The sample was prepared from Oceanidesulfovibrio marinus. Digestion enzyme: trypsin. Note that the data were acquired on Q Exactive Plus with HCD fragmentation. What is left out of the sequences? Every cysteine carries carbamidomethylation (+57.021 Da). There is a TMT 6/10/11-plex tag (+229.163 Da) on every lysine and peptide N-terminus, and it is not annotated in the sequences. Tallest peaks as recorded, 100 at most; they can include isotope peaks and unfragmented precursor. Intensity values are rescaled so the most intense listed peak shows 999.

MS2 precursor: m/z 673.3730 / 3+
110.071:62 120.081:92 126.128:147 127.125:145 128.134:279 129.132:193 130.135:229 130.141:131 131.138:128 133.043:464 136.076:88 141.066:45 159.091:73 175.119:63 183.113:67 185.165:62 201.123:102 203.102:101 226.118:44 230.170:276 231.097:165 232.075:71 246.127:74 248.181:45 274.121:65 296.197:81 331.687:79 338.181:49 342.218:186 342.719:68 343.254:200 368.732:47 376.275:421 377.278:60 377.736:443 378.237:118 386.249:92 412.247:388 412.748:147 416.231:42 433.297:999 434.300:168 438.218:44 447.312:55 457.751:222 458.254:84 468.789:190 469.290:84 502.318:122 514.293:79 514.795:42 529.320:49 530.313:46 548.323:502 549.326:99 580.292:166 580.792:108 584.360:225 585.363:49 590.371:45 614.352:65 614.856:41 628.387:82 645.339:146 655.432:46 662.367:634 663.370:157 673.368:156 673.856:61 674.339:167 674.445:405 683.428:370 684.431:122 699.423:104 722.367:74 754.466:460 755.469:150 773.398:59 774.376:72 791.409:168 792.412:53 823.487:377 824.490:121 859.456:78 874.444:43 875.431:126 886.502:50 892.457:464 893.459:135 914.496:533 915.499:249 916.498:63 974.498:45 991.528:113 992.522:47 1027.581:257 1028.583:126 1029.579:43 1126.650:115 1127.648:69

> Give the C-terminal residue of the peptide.
Lysine, symbol K.

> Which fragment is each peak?
376.28: y1 +K; 433.30: y2 +G; 548.32: y3 +D; 662.37: y4 +N; 331.69: y4 2+; 791.41: y5 +E; 892.46: y6 +T; 991.53: y7 +V; 343.25: b1 +L; 584.36: b4 +PSG; 683.43: b5 +V; 754.47: b6 +A; 914.50: b7 +C; 1027.58: b8 +L; 1126.65: b9 +V; 530.31: y3-H2O; 645.34: y4-NH3; 773.40: y5-H2O; 774.38: y5-NH3; 874.44: y6-H2O; 875.43: y6-NH3; 438.22: y6-NH3 2+; 974.50: y7-NH3; 655.43: a5; 886.50: a7; 673.37: precursor 3+; 183.11: internal VT-H2O; 201.12: internal VT; 203.10: internal TE-CO; 231.10: internal TE; 232.08: internal AC; 246.13: internal CL-CO; 274.12: internal CL; 133.04: immonium C(cam); 230.17: cleaved tag; 126.13: tag reporter; 127.13: tag reporter; 128.13: tag reporter; 129.13: tag reporter; 130.14: tag reporter; 130.14: tag reporter; 131.14: tag reporter; 377.28: y1 M+1; 434.30: y2 M+1; 549.33: y3 M+1; 585.36: b4 M+1; 663.37: y4 M+1; 684.43: b5 M+1; 755.47: b6 M+1; 792.41: y5 M+1; 893.46: y6 M+1; 915.50: b7 M+1; 916.50: b7 M+2; 1028.58: b8 M+1; 1029.58: b8 M+2; 1127.65: b9 M+1

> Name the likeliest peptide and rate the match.
1. LPSGVACLVTENDGK [0.99]

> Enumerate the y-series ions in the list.
y1, y2, y3, y4, y5, y6 and y7.

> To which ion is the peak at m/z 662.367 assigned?
The m/z 662.367 peak is y4, meaning the last 4 residues (NDGK), charge 1+.

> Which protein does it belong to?
Alanine--tRNA ligase (alaS, A0ABX6NMT4), residues 809 to 823.